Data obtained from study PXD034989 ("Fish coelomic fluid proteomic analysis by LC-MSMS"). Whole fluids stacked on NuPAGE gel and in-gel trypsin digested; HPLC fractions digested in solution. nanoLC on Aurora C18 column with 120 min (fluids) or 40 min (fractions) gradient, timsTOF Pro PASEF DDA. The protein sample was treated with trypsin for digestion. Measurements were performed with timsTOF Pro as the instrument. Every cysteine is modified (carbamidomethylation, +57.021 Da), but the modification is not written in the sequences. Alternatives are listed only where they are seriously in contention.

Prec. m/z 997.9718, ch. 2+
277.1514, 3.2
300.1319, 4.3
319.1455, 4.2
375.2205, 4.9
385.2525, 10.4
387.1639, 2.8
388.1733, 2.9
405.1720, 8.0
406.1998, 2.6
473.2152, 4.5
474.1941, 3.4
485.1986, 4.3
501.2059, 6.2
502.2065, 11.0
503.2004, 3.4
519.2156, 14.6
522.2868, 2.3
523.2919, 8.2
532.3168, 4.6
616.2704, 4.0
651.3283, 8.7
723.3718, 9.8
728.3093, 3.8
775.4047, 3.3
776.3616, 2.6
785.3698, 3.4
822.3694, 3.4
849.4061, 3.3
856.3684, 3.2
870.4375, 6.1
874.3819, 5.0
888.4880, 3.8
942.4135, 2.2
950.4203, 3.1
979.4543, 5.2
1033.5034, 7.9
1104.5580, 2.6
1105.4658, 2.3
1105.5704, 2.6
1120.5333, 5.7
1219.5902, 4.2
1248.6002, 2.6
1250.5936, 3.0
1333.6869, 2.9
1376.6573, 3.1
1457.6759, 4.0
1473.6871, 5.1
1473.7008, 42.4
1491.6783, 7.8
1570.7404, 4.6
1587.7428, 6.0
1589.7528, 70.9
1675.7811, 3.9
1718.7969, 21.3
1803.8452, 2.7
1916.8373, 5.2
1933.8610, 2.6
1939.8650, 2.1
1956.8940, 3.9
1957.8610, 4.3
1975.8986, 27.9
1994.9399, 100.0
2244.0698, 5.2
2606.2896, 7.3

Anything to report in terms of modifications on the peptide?
No, none.

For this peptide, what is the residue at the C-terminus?
Arginine, written R.

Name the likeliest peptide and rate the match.
YIEPCLDSELNEFPLR 0.99

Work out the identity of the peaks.
y3	385.2525
y4	532.3168
y6	775.4047
y7	888.4880
y9	1104.5580
y10	1219.5902
y13	1589.7528
y14	1718.7969
b2	277.1514
b3	406.1998
b6	776.3616
prec	1994.9399
y9 iso1	1105.5704

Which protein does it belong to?
SPARC (sparc, A0A8C9YHN7, Sander lucioperca), residues 154 to 169.